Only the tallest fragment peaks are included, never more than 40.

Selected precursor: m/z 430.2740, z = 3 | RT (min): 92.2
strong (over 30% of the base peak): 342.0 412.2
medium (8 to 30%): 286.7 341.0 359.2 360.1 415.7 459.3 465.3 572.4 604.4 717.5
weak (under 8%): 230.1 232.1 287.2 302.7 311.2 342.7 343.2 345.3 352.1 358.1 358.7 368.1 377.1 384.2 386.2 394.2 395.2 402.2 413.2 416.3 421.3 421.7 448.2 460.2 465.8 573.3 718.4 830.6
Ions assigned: 232.1 y2; 360.1 y3; 459.3 y4; 230.1 y4(2+); 572.4 y5; 286.7 y5(2+); 604.4 b2; 717.5 b3; 359.2 b3(2+); 830.6 b4; 415.7 b4(2+); 465.3 b5(2+); 460.2 y4 13C; 573.3 y5 13C; 718.4 b3 13C
Sequence: (+304.21)-LWIIVQGR
Posterior probability: 0.99
Other possibilities: -
PTMs: a TMTpro tag on the N-terminus | Share of listed intensity explained: 39% | Bond coverage: 5 of 7 | Protein's organism: Streptomyces formicae | Stretches of unproven order: L1-W2, G7-R8

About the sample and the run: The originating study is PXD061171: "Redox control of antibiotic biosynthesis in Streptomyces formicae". Sample source (organism): Streptomyces formicae. Sample conditions: material: whole-cell biomass; medium: SFM agar; time: 5 days growth. Proteolysis was carried out with trypsin. Precursors were fragmented using CID; instrument: Orbitrap Eclipse. Fragment masses are of low resolution, good to about 0.5 m/z.